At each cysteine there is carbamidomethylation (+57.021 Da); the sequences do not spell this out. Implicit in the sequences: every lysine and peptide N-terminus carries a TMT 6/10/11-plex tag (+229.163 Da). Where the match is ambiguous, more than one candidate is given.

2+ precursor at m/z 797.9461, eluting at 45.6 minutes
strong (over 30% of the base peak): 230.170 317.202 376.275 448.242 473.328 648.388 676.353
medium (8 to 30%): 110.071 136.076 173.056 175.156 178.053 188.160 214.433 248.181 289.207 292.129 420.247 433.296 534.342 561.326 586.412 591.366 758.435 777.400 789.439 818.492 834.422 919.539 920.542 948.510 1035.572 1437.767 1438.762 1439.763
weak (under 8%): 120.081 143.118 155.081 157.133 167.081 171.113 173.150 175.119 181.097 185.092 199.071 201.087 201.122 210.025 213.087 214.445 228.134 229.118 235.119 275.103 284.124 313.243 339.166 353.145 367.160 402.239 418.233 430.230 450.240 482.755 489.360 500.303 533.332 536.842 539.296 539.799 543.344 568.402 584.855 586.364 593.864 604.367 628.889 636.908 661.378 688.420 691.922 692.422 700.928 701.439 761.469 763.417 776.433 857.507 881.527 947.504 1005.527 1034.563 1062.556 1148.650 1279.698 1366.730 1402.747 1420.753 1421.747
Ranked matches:
1. SMIDTGIGGTGK: confident
Mods: only the fixed ones
Chemical formula: C62[13C]8H121N15[15N]2O22S
Residues whose order the peaks leave open: none
Interpreted peaks:
- 376.275: y1
- 433.296: y2
- 534.342: y3
- 591.366: y4
- 648.388: y5
- 761.469: y6
- 818.492: y7
- 919.539: y8
- 1034.563: y9
- 317.202: b1
- 448.242: b2
- 561.326: b3
- 676.353: b4
- 777.400: b5
- 834.422: b6
- 947.504: b7
- 430.230: b2-H2O
- 289.207: a1
- 420.247: a2
- 533.332: a3
- 789.439: parent-NH3 2+
- 228.134: int(GIG)
- 230.170: tag ion

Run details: The proteins underwent trypsin digestion.